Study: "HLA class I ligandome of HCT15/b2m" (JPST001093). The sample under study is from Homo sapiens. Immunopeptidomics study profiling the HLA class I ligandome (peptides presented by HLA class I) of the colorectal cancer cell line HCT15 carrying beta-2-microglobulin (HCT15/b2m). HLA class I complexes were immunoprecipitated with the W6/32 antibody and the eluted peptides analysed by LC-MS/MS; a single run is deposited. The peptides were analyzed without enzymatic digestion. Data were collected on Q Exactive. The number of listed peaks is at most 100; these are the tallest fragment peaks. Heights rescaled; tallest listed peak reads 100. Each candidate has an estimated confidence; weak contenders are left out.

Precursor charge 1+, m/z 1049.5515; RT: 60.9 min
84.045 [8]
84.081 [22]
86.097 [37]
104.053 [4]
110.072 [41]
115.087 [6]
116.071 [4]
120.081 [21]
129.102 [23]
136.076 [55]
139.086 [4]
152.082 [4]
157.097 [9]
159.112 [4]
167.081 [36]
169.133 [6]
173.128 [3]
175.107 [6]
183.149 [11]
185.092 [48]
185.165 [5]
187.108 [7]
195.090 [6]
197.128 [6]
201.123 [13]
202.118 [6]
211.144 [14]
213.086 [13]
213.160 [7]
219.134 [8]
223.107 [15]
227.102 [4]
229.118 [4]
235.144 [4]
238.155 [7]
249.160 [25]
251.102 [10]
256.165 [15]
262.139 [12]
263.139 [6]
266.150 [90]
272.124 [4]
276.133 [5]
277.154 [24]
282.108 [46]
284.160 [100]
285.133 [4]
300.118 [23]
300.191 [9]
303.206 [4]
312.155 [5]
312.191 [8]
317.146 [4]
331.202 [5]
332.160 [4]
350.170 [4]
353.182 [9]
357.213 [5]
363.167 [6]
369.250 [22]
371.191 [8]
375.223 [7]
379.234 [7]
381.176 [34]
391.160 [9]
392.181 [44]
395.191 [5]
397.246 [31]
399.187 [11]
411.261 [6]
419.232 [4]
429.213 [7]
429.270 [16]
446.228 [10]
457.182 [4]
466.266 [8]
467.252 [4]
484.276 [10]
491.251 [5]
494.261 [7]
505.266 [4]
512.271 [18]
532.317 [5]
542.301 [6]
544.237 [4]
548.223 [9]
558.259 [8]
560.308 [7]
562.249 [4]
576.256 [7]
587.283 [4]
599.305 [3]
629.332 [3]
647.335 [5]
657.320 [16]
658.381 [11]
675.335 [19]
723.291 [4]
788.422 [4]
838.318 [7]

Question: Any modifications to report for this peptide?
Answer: No.

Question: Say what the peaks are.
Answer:
m/z 86.097: imm L/I
m/z 136.076: imm Y
m/z 157.097: y2-H2O
m/z 175.107: y2
m/z 249.160: a2
m/z 262.139: y3
m/z 266.150: internal PSV-H2O
m/z 277.154: b2
m/z 282.108: internal DPS-H2O
m/z 284.160: internal PSV
m/z 300.118: internal DPS
m/z 300.191: internal SVL
m/z 357.213: y4-H2O
m/z 375.223: y4
m/z 392.181: b3
m/z 397.246: internal PSVL
m/z 399.187: internal DPSV
m/z 484.276: internal PSVLS
m/z 558.259: b5-H2O
m/z 647.335: a6
m/z 657.320: b6-H2O
m/z 658.381: y7
m/z 675.335: b6
m/z 788.422: b7

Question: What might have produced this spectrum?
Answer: YLDPSVLSGV
Estimated probability: 99%
Competing matches: none in contention